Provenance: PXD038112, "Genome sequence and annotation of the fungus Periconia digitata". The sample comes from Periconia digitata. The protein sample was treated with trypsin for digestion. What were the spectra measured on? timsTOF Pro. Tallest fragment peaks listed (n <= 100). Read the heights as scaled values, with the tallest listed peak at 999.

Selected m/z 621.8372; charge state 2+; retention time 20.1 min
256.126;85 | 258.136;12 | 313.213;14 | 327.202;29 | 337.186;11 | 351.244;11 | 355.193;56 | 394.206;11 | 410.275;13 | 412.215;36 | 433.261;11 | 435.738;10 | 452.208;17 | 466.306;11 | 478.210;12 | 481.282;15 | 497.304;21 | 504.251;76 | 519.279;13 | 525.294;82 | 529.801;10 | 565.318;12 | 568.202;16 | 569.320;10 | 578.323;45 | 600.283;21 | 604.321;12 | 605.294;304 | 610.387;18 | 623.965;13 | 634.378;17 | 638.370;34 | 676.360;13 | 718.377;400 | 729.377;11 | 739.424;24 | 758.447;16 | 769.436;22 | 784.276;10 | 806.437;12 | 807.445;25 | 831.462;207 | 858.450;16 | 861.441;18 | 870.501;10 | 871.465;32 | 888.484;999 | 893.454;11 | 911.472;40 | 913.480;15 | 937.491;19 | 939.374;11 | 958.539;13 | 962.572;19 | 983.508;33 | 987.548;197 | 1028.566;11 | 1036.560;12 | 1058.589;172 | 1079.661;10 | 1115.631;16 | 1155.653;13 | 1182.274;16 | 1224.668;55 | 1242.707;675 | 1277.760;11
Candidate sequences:
1) SPAVGILTSQNR | 0.99
Mods: none
Chemical formula: C52H91N17O18
Calculated mass: 1241.6728 Da
Precursor error: -10.4 ppm
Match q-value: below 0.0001
Protein's organism: Periconia digitata
Fragment matches: 256.126 -> b3; 327.202 -> a4; 337.186 -> b4-H2O; 355.193 -> b4; 394.206 -> b5-H2O; 412.215 -> b5; 435.738 -> y8-H2O++; 497.304 -> a6; 504.251 -> y4; 525.294 -> b6; 529.801 -> y10++; 569.320 -> y11-H2O++; 578.323 -> y11++; 605.294 -> y5; 610.387 -> a7; 638.370 -> b7; 718.377 -> y6; 739.424 -> b8; 831.462 -> y7; 871.465 -> y8-NH3; 888.484 -> y8; 937.491 -> b10-NH3; 987.548 -> y9; 1058.589 -> y10; 1155.653 -> y11